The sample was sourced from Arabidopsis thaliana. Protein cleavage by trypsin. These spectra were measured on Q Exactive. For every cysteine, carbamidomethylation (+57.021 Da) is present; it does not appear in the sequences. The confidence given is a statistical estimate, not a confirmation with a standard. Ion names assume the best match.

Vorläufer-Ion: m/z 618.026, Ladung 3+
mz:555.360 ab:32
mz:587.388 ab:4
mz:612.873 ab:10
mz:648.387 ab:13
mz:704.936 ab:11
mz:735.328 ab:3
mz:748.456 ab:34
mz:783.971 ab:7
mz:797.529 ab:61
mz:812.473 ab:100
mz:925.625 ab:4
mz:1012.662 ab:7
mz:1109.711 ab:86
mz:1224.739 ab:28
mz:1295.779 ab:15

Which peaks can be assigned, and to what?
  587.388 y5
  797.529 y7
  925.625 y8
  1012.662 y9
  1109.711 y10
  555.360 y10^2
  1224.739 y11
  612.873 y11^2
  1295.779 y12
  648.387 y12^2
  704.936 y13^2
  748.456 y14^2
  783.971 y15^2
  812.473 y16^2

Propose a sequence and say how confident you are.
DIGASLADPSKPLLLSVR, probability 99%

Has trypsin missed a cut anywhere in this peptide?
Missed sites: 0.

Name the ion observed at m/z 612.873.
The ion y11^2 accounts for m/z 612.873: the last 11 residues (DPSKPLLLSVR), charge 2+.

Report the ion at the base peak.
The m/z 812.473 peak is y16^2, meaning the last 16 residues (GASLADPSKPLLLSVR), charge 2+.